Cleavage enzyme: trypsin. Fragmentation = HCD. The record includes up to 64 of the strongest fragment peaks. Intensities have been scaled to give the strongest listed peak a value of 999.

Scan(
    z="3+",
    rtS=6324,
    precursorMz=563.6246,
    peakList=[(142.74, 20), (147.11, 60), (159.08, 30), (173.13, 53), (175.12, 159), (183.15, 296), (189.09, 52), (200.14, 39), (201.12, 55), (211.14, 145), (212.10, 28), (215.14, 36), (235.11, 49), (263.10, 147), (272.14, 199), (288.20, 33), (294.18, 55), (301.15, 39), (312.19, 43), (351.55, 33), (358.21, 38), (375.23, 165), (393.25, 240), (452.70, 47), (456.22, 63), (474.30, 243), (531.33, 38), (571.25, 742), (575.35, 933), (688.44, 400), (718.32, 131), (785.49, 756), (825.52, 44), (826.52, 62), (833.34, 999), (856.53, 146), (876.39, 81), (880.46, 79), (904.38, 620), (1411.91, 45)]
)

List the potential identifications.
RDPSDFDAPITVLSR
Probability: 99%

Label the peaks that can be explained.
b7 833.34
y5 575.35
y7 785.49
b5 571.25
b8 904.38
y6 688.44
int PI-CO 183.15
y4 474.30
y7^2+ 393.25
b2 272.14
y3 375.23
y1 175.12
int DF 263.10
y8 856.53
int PI 211.14
b6 718.32
a8 876.39
b4 456.22
int PIT-H2O 294.18
int TV 201.12
int TV-CO 173.13
int DF-CO 235.11
b8^2+ 452.70
int PIT 312.19
y3-NH3 358.21
int IT 215.14

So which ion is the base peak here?
The signal at m/z 833.34 corresponds to b7, namely the first 7 residues (RDPSDFD), charge 1+.

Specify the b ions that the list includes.
b2, b4, b5, b6, b7 and b8.

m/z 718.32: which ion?
The peak at m/z 718.32 is the ion b6, which here means the first 6 residues (RDPSDF), charge 1+.